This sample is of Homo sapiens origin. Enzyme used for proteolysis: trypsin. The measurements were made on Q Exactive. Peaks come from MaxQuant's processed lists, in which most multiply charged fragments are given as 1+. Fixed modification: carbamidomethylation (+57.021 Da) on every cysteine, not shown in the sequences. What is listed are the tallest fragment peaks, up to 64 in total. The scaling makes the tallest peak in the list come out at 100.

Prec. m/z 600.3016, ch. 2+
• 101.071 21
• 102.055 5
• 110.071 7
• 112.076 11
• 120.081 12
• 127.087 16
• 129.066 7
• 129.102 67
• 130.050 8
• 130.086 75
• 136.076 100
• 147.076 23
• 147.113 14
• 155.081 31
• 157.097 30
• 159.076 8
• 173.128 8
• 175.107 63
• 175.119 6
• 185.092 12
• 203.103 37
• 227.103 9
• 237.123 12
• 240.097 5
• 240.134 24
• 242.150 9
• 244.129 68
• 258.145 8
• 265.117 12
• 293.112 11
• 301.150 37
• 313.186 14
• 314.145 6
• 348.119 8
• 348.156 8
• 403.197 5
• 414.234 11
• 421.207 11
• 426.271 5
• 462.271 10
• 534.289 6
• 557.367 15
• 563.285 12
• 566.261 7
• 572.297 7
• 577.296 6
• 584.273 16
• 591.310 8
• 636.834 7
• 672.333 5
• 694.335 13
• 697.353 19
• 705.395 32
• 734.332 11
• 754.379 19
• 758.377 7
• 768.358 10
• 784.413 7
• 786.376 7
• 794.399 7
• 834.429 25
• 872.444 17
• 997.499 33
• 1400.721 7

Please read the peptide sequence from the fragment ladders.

In neutral form, the 2+ precursor at m/z 600.3016 has a mass of 1198.589 Da.

The y ladder begins at 19.018 (water plus a proton) and is read from the C-terminus:
y1 147.076: +128.058 = Q
y2 244.129: +97.053 = P
y3 301.150: +57.021 = G
y4 414.234: +113.084 = L/I
y5 577.296: +163.062 = Y
y6 705.395: +128.099 = K
y7 834.429: +129.034 = E
y8 997.499: +163.070 = Y
Last y ion to MH+: 202.10 = tentatively A + M, or T + T, order unknown

Reading, N- to C-terminus: [202.10]YEKYLGPQ (unresolved stretches are given as masses). L is written for L/I.

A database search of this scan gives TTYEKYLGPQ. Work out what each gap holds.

- TT: calculated 202.095, observed 202.10
Its calculated mass is 1198.587 Da, and the precursor gives 1198.589.

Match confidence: very strong, 99%
Peaks accounted for: {"Q immonium": 101.071, "E immonium": 102.055, "internal-GP-CO": 127.087, "y1-H2O": 129.066, "y1-NH3": 130.050, "Y immonium": 136.076, "y1": 147.076, "internal-GP": 155.081, "a2": 175.107, "b2-H2O": 185.092, "b2": 203.103, "y2-NH3": 227.103, "internal-TY-CO": 237.123, "internal-EK-H2O": 240.134, "y2": 244.129, "internal-EK": 258.145, "internal-TY": 265.117, "internal-YE": 293.112, "y3": 301.150, "b3-H2O": 348.156, "internal-YEK-H2O": 403.197, "y4": 414.234, "internal-YEK": 421.207, "internal-KYLG": 462.271, "internal-EKYL": 534.289, "y5": 577.296, "internal-YEKY": 584.273, "y6": 705.395, "b6-H2O": 768.358, "y7": 834.429, "y8": 997.499}